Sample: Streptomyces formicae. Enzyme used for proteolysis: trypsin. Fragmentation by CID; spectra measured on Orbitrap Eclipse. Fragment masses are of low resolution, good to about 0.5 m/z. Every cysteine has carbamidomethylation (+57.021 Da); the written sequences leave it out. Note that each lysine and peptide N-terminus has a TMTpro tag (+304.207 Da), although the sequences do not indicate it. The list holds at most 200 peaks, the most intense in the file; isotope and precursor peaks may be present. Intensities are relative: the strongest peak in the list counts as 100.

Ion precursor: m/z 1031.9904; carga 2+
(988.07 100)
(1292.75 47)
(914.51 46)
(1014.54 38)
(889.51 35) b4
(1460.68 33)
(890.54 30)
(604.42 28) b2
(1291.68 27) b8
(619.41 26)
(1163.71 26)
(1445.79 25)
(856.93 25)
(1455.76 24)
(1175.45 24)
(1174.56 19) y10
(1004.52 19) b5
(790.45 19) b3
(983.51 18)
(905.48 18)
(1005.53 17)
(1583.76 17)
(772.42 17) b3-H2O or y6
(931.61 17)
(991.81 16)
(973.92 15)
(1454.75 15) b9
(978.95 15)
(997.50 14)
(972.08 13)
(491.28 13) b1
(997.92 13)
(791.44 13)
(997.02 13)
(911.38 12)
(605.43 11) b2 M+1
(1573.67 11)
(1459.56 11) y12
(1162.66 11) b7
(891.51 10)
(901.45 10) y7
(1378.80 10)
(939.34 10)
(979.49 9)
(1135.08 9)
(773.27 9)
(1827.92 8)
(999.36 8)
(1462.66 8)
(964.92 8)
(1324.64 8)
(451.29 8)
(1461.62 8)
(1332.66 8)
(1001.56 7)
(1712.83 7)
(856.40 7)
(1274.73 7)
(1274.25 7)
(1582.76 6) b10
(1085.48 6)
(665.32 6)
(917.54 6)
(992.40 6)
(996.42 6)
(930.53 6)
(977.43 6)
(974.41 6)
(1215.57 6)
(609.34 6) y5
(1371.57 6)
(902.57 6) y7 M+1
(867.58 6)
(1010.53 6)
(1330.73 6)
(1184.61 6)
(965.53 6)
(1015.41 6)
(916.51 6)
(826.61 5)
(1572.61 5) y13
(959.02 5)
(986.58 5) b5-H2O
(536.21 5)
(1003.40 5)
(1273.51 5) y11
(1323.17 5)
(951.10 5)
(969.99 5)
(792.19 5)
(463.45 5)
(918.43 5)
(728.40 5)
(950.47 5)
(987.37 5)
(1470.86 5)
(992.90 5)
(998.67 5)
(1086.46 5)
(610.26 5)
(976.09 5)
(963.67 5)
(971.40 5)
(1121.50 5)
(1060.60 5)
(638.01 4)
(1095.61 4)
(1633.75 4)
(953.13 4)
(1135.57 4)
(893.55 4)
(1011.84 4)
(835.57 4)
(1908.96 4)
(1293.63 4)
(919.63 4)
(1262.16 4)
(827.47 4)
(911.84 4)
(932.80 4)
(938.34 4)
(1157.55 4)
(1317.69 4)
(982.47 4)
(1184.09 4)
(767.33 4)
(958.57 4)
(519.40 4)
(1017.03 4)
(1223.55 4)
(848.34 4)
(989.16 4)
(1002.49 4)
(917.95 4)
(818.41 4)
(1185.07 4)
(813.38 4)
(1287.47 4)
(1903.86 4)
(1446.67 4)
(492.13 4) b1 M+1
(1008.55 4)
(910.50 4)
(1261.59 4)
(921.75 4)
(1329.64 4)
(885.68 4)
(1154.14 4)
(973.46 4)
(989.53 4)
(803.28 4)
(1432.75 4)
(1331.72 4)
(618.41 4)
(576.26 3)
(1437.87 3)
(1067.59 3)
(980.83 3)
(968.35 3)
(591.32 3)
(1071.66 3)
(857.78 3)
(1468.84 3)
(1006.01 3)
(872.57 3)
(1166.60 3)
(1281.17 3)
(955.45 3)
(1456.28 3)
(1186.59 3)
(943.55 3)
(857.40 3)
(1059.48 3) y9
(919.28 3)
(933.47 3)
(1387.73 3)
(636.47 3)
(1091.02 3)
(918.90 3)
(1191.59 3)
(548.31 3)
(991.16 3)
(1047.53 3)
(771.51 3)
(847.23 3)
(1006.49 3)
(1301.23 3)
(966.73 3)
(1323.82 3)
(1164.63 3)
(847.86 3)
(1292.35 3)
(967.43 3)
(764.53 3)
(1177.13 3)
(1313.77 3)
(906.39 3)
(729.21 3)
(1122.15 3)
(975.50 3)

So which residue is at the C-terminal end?
A = alanine.

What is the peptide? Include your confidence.
* WLWVDGTEYQEDFA (confidence 99%)

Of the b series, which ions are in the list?
b1, b2, b3, b4, b5, b7, b8, b9 and b10.

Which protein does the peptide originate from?
ABC transporter sugar-binding protein (KY5_2552, A0A291Q707), residues 318 to 331.

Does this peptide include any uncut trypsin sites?
Count: 0.

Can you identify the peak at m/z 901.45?
The ion at m/z 901.45 is y7, corresponding to the last 7 residues (EYQEDFA), charge 1+.